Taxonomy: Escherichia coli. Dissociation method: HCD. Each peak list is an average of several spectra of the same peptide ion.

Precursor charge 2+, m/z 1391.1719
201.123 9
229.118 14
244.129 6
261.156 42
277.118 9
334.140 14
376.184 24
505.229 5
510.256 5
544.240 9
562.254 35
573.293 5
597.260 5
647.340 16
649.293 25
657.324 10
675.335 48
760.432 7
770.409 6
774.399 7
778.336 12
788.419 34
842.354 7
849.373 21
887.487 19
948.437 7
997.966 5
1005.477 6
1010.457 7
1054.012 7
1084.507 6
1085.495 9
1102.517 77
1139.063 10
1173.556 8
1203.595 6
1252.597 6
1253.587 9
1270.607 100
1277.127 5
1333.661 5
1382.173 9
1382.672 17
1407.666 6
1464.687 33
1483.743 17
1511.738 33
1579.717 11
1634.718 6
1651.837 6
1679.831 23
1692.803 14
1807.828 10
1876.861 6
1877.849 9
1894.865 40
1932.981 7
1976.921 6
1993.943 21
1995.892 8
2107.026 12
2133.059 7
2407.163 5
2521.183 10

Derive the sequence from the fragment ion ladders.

The precursor appears at m/z 1391.1719 with charge 2+; its neutral mass is 2780.329 Da.

y ladder (C-terminus first), start = water + proton (19.018):
y2 261.156: +242.138 = a gap that fits E + L/I, or K + N (order open)
y? 649.293: +388.137 = a gap, left open
y? 778.336: +129.043 = E
y? 849.373: +71.037 = A
y? 948.437: +99.064 = V
y? 1005.477: +57.040 = G
y? 1102.517: +97.040 = P
y? 1173.556: +71.039 = A
y? 1270.607: +97.051 = P
y? 1407.666: +137.059 = H
y? 1464.687: +57.021 = G
y? 1579.717: +115.030 = D
y? 1692.803: +113.086 = L/I
y? 1807.828: +115.025 = D
y? 1894.865: +87.037 = S
y? 1993.943: +99.078 = V
y? 2107.026: +113.083 = L/I
Going from the last y ion to the whole peptide (MH+): 674.31 = a gap, left open

b series (read from the N-terminus; start 1.007, a proton):
b2 229.118: +228.111 = a gap that fits D + L/I, or E + V, or M + P (order open)
b3 376.184: +147.066 = F
b4 505.229: +129.045 = E
b5 562.254: +57.025 = G
b6 675.335: +113.081 = L/I
b7 788.419: +113.084 = L/I
b8 887.487: +99.068 = V
b? 1511.738: +624.251 = a gap, left open
b? 1679.831: +168.093 = a gap that fits A + P (order open)
b? 1932.981: +253.150 = a gap that fits P + R (order open)
b? 2133.059: +200.078 = a gap that fits A + E, or C + P (order open)
b? 2521.183: +388.124 = a gap, left open
Gap from the last b ion to MH+ - H2O: 242.14 = a gap that fits E + L/I, or K + N (order open)

The steps fix <gap 228.111>FEGLLVSDLDGHPAPGVAE<gap 388.124><gap 242.138>, where a mass stands for residues that they leave open. Leu and Ile weigh the same, so both are written L.

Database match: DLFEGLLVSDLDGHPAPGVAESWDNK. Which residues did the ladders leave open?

DL accounts for the 228.111 gap (calc. 228.111).
SWD accounts for the 388.124 gap (calc. 388.138).
NK accounts for the 242.138 gap (calc. 242.138).
Calculated mass 2780.329 Da; observed 2780.329 Da.

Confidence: 99%
Annotated peaks: 201.123 (a2), 229.118 (b2), 244.129 (y2-NH3), 261.156 (y2), 277.118 (int(FE)), 334.140 (int(FEG)), 376.184 (b3), 505.229 (b4), 544.240 (b5-H2O), 562.254 (b5), 647.340 (a6), 649.293 (y5), 657.324 (b6-H2O), 675.335 (b6), 760.432 (a7), 770.409 (b7-H2O), 778.336 (y6), 788.419 (b7), 849.373 (y7), 887.487 (b8), 948.437 (y8), 1005.477 (y9), 1054.012 (y20^2), 1084.507 (y10-H2O), 1085.495 (y10-NH3), 1102.517 (y10), 1139.063 (y22^2), 1173.556 (y11), 1203.595 (b23^2), 1252.597 (y12-H2O), 1253.587 (y12-NH3), 1270.607 (y12), 1277.127 (y24^2), 1333.661 (y25^2), 1382.173 (precursor-H2O^2), 1382.672 (precursor-NH3^2), 1407.666 (y13), 1464.687 (y14), 1483.743 (a14), 1511.738 (b14), 1579.717 (y15), 1651.837 (a16), 1679.831 (b16), 1692.803 (y16), 1807.828 (y17), 1876.861 (y18-H2O), 1877.849 (y18-NH3), 1894.865 (y18), 1932.981 (b19), 1976.921 (y19-NH3), 1993.943 (y19), 2107.026 (y20), 2133.059 (b21), 2521.183 (b24)